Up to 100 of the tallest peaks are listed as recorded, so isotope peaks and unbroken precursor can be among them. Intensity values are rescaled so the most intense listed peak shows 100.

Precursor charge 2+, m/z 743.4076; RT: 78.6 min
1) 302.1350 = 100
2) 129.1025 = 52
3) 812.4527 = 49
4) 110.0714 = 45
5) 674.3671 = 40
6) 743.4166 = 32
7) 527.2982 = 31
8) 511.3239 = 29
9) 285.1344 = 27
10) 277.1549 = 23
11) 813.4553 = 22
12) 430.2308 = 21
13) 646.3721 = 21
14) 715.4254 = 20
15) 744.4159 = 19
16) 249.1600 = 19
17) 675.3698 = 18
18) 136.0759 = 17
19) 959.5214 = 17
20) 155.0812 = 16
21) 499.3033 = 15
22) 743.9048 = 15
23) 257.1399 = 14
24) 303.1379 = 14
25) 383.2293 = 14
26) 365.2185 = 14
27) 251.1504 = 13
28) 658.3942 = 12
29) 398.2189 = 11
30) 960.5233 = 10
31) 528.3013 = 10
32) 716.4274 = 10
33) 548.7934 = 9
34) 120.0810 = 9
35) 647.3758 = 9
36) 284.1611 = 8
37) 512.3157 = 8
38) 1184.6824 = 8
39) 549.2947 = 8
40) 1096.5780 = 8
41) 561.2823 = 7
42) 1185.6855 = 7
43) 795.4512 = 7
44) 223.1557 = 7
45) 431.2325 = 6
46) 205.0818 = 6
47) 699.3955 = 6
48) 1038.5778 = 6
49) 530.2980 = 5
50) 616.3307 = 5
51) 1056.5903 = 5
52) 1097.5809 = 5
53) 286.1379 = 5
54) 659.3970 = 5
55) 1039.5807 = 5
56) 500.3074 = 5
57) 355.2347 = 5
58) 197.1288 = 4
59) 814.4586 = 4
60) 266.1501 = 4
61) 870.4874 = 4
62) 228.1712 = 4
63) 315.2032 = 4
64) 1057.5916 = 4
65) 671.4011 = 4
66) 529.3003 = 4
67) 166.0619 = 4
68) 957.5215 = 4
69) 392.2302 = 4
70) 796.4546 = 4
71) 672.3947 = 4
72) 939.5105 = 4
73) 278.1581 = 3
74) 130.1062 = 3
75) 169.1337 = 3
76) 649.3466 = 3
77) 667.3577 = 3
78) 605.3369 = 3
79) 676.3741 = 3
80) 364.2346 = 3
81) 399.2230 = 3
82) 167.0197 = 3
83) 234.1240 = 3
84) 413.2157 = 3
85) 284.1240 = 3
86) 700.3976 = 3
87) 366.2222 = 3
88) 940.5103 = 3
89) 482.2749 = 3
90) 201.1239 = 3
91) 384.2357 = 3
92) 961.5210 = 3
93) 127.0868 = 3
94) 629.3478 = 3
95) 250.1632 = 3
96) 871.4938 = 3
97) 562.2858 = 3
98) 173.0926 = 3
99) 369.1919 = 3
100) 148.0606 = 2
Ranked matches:
#1 YLIHFPVSVKPGE (prob. 99%)
Monoisotopic mass: 1484.8028 Da
Precursor mass error: -1.4 ppm
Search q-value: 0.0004
Residues whose order the peaks leave open: Y1-L2, P6-V7
Peak labels:
- immonium H, 110.0714
- immonium F, 120.0810
- internal PG-CO, 127.0868
- immonium Y, 136.0759
- y1, 148.0606
- internal PG, 155.0812
- internal PV-CO, 169.1337
- internal PV, 197.1288
- y2, 205.0818
- internal IH-CO, 223.1557
- internal VK, 228.1712
- a2, 249.1600
- a2 isotope, 250.1632
- internal IH, 251.1504
- internal HF-CO, 257.1399
- internal PVS-H2O, 266.1501
- b2, 277.1549
- b2 isotope, 278.1581
- y3-H2O, 284.1240
- internal PVS, 284.1611
- internal HF, 285.1344
- internal HF isotope, 286.1379
- y3, 302.1350
- y3 isotope, 303.1379
- internal SVK, 315.2032
- internal LIH, 364.2346
- internal PVSV, 383.2293
- internal PVSV isotope, 384.2357
- y8-NH3^2, 398.2189
- y4, 430.2308
- internal FPVS, 431.2325
- a4, 499.3033
- a4 isotope, 500.3074
- internal PVSVK, 511.3239
- b4, 527.2982
- b4 isotope, 528.3013
- b4 2nd isotope, 529.3003
- y10^2, 548.7934
- y10^2 isotope, 549.2947
- y11^2, 605.3369
- y6, 616.3307
- a5, 646.3721
- a5 isotope, 647.3758
- b5, 674.3671
- b5 isotope, 675.3698
- b5 2nd isotope, 676.3741
- y8, 812.4527
- y8 isotope, 813.4553
- y8 2nd isotope, 814.4586
- b7, 870.4874
- b7 isotope, 871.4938
- b8-H2O, 939.5105
- b8-H2O isotope, 940.5103
- b8, 957.5215
- y9, 959.5214
- y9 isotope, 960.5233
- y9 2nd isotope, 961.5210
- b9-H2O, 1038.5778
- b9-H2O isotope, 1039.5807
- b9, 1056.5903
- b9 isotope, 1057.5916
- y10, 1096.5780
- y10 isotope, 1097.5809
- b10, 1184.6824
- b10 isotope, 1185.6855

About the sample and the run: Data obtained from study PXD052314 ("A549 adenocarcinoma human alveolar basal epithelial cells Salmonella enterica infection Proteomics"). The study covers Escherichia coli and Homo sapiens. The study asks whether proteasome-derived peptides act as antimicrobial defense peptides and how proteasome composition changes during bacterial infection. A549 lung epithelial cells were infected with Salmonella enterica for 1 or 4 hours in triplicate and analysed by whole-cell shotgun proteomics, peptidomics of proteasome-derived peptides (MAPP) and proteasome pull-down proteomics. Recorded for this sample: strain: A549; material: cells. Note that the peptides were measured with no protease digestion. Peptides were fragmented with HCD and the spectra were recorded on Orbitrap Exploris 480.